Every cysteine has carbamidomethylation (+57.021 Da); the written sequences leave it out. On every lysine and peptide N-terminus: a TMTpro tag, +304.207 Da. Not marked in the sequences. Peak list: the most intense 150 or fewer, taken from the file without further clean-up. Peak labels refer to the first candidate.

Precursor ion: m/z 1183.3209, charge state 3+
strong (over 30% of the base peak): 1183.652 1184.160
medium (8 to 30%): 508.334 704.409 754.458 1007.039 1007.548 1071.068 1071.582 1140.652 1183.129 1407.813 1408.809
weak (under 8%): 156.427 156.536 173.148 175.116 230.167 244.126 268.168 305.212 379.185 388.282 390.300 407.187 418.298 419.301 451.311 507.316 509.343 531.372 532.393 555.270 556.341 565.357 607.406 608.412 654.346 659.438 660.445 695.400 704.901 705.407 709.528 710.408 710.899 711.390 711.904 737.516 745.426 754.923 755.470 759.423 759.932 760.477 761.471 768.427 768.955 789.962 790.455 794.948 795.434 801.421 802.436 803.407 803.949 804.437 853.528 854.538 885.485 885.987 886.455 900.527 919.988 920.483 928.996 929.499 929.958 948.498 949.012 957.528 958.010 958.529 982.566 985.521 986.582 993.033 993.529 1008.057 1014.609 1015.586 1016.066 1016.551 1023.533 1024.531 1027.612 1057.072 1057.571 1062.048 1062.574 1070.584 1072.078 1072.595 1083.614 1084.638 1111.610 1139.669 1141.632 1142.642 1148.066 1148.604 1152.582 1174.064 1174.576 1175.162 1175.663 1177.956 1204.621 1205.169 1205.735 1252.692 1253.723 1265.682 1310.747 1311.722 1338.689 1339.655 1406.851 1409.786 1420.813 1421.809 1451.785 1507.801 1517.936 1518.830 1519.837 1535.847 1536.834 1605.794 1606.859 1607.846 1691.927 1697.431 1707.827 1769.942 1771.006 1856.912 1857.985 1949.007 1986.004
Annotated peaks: 244.126 (int(SGV)), 305.212 (cleaved tag), 407.187 (int(PPPD)), 451.311 (y1), 508.334 (y2), 555.270 (int(PGIGTE)), 556.341 (b5++), 607.406 (y3), 608.412 (y3 isotope), 695.400 (y11-H2O++), 704.409 (y11++), 709.528 (a1), 710.899 (b8++), 737.516 (b1), 754.458 (y4), 759.423 (y12-H2O++), 768.427 (y12++), 794.948 (b10-H2O++), 795.434 (b10-NH3++), 803.949 (b10++), 853.528 (y5), 854.538 (y5 isotope), 885.485 (b11++), 885.987 (b11++ isotope), 919.988 (b12-H2O++), 920.483 (b12-H2O++ isotope), 928.996 (b12++), 929.499 (b12++ isotope), 948.498 (b13-H2O++), 949.012 (b13-NH3++), 957.528 (b13++), 982.566 (y6), 1007.039 (b14++), 1007.548 (b14++ isotope), 1008.057 (b14++ 2nd isotope), 1014.609 (b4), 1062.048 (b15-H2O++), 1062.574 (b15-NH3++), 1071.068 (b15++), 1083.614 (y7), 1140.652 (y8), 1253.723 (y9), 1310.747 (y10), 1407.813 (y11), 1408.809 (y11 isotope), 1420.813 (b8), 1421.809 (b8 isotope), 1507.801 (b9), 1518.830 (y12-NH3), 1519.837 (y12-NH3 isotope), 1535.847 (y12), 1606.859 (b10), 1691.927 (y14), 1769.942 (b11)
Assignment: KYGGPPPDSVYSGVQPGIGTEVFVGK
Posterior probability: 0.99
Modified residues: only the fixed ones | Chemical formula: C145[13C]21H258N32[15N]6O46 | Monoisotopic mass: 3546.9544 Da | Mass error: -3.8 ppm | Bonds covered: 21 of 25 | Residues the ladder does not order: Y2-G4, P6-D8

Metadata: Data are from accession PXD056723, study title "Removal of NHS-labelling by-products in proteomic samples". The study's record names Homo sapiens and Bos taurus. Recorded for this sample: strain: Expi293; material: cell line tryptic peptides; treatment: Tris quench. Enzymatic digestion was performed using trypsin. Precursors were fragmented using HCD; instrument: Orbitrap Ascend.